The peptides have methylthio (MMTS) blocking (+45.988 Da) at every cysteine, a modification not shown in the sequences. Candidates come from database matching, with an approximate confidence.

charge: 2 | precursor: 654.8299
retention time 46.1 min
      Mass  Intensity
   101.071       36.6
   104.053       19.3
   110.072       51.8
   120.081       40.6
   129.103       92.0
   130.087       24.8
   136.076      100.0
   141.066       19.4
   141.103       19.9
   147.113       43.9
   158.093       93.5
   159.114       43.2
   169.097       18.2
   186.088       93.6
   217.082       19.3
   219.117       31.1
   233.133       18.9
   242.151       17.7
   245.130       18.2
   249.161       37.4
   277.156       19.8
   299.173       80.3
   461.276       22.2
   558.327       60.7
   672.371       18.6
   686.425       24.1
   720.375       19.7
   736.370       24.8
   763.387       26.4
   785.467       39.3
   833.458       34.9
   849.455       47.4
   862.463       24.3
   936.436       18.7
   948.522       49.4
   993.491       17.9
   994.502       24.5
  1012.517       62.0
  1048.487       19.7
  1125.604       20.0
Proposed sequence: APFMVSTIDAEK 0.90
Elemental formula: C58H93N13O19S
Calculated mass: 1307.6431 Da
Matched intensity: 22%
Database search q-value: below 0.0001
Protein: Proline dehydrogenase, mitochondrial (PUT1, P09368)
Location: 249-260
Protein's organism: Saccharomyces cerevisiae
Observed mass: 1307.645 Da
Matched peaks:
y1	147.113
y7	763.387
y8	862.463
y9	993.491
b2	169.097
y1-H2O	129.103
y1-NH3	130.087
a2	141.103
imm(M)	104.053
imm(F)	120.081

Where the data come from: The analysed material came from Saccharomyces cerevisiae. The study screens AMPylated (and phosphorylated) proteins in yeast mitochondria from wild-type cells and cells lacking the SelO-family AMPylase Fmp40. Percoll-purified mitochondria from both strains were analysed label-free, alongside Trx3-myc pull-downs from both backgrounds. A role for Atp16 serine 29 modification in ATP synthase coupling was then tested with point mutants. Sample details: material: mitochondria; method: Orbitrap Exploris 480, DDA positive mode. Proteins were subjected to digestion with trypsin.